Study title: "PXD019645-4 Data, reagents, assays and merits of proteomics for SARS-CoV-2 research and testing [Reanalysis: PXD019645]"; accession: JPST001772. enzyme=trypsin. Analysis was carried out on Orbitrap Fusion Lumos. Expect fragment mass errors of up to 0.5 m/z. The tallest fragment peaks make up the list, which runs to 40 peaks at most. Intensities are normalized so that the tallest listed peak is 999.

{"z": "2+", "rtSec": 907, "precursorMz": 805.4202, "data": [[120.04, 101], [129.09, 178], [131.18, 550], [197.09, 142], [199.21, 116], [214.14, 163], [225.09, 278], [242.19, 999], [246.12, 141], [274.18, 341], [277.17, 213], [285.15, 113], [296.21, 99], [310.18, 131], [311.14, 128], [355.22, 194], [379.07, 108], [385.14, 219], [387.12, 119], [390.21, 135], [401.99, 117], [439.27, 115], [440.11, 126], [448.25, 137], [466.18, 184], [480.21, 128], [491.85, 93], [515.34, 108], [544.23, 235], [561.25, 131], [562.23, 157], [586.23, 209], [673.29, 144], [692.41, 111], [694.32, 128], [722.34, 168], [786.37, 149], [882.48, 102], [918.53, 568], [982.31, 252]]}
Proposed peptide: LQLC[+57.0215]LPVLEM[+15.9949]YSK (almost certain, 99%)
Modified residues: carbamidomethylation on C4 and oxidation on M10
Formula: C72H120N16O21S2
Explained intensity: 32%
Backbone bonds with an ion: 7 of 12
Residues the ladder does not order: L1-Q2, P6-V7, M10-K13
Labelled peaks:
b2	242.19
b2-NH3	225.09
y4	544.23
b3	355.22
y1-H2O	129.09
a2	214.14
y6	786.37
y5	673.29
b4	515.34
y8²⁺	491.85